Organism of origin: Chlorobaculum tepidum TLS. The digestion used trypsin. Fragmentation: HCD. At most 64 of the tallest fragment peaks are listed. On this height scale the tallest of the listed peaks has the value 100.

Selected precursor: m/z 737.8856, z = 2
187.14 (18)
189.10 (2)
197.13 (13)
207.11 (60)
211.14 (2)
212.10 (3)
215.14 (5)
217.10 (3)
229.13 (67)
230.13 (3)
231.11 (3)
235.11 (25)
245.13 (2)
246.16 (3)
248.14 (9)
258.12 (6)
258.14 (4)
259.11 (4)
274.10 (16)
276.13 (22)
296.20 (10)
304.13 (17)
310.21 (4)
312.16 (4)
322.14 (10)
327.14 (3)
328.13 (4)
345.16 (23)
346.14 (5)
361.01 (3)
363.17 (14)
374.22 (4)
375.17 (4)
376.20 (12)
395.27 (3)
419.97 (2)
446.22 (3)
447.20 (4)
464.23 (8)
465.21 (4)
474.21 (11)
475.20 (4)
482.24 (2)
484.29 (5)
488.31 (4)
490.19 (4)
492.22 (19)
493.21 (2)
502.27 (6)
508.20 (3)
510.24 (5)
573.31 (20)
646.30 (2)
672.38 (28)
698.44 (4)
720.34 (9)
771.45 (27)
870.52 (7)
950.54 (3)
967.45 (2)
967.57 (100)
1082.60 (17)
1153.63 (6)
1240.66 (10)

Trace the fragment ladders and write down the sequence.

From precursor m/z 737.8856 and charge 2+, the neutral mass comes to 1473.757 Da.

From the C-terminus, the y series, with water plus one proton (19.018) as its origin:
y2 246.16: +227.14 = perhaps A + R, or L/I + N, or Q + V (order unknown)
y3 374.22: +128.06 = Q
y4 502.27: +128.05 = Q
y5 573.31: +71.04 = A
y6 672.38: +99.07 = V
y7 771.45: +99.07 = V
y8 870.52: +99.07 = V
y9 967.57: +97.05 = P
y10 1082.60: +115.03 = D
y11 1153.63: +71.03 = A
y12 1240.66: +87.03 = S
Going from the last y ion to the whole peptide (MH+): 234.10 = perhaps A + Y, or F + S, or H + P (order unknown)

Reading from the N-terminal end, the b series starts at a proton (1.007):
b2 235.11: +234.10 = perhaps A + Y, or F + S, or H + P (order unknown)
b3 322.14: +87.03 = S
b? 508.20: +186.06 = perhaps W, or A + D, or E + G (order unknown)

Sequence with mass gaps: {234.10}SADPVVVAQQ{227.14}.

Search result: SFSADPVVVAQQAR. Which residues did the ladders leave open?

SF accounts for the 234.10 gap (calc. 234.100).
AR accounts for the 227.14 gap (calc. 227.138).
Whole peptide: calculated 1473.758 Da, measured 1473.757.

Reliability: confident
Annotation: y9 = 967.57 | y2-NH3 = 229.13 | a2 = 207.11 | y6 = 672.38 | y7 = 771.45 | b2 = 235.11 | y5 = 573.31 | b3-H2O = 304.13 | y10 = 1082.60 | int SAD = 274.10 | int PV = 197.13 | int PVV = 296.20 | y12 = 1240.66 | b3 = 322.14 | y8 = 870.52 | y11 = 1153.63 | y4 = 502.27 | y9²⁺ = 484.29 | b4-H2O = 375.17 | int DPV = 312.16 | b5-H2O = 490.19 | y3 = 374.22 | b2-H2O = 217.10 | int PVVV = 395.27 | y9-NH3 = 950.54 | y2 = 246.16 | b5 = 508.20